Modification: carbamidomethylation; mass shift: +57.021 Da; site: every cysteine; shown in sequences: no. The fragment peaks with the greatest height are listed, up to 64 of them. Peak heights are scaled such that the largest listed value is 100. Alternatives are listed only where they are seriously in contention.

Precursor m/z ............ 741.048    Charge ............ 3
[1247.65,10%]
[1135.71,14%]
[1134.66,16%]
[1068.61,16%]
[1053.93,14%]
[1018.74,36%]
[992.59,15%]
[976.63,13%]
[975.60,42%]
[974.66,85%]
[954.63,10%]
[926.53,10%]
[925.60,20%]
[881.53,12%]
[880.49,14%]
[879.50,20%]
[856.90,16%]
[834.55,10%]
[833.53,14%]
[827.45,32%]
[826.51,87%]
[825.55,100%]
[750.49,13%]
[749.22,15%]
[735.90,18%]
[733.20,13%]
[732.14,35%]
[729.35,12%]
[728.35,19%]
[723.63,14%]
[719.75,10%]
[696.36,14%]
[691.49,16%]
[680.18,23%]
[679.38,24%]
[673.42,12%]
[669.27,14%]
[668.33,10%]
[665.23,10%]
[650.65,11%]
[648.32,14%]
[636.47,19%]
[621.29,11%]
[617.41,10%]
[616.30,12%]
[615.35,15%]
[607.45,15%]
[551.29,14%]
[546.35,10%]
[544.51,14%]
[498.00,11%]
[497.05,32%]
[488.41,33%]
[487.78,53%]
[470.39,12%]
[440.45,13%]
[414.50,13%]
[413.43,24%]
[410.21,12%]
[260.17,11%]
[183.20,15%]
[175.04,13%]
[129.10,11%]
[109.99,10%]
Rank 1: KVM[+15.9949]NNFELAALPQTSEKER, very likely, 90%
Elemental formula: C95H157N27O32S; Monoisotopic mass: 2220.1209 Da; Share of listed intensity explained: 30%; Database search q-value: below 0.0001; Protein match: NADH:ubiquinone reductase (non-electrogenic) (TGME49_288830, S8EWS1); Protein's organism: Toxoplasma gondii; Order taken from the database: K1-F6, P12-T14, S15-E18
Ions assigned: 974.66 -> y8 | 487.78 -> y8(2+) | 975.60 -> y8 13C | 497.05 -> b8(2+) | 879.50 -> b7 | 1134.66 -> b10 | 992.59 -> b8 | 615.35 -> y11(2+) or b11-H2O(2+) | 648.32 -> y5 | 544.51 -> y9(2+) | 880.49 -> b7 13C | 1135.71 -> b10 13C | 750.49 -> b6 | 440.45 -> b7(2+) | 175.04 -> y1 | 1247.65 -> b11

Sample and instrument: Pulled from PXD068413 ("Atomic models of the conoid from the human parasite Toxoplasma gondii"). Sample source (organism): Toxoplasma gondii. Cleavage enzyme: trypsin. Instrument of acquisition: Orbitrap Eclipse. Expect fragment mass errors of up to 0.5 m/z.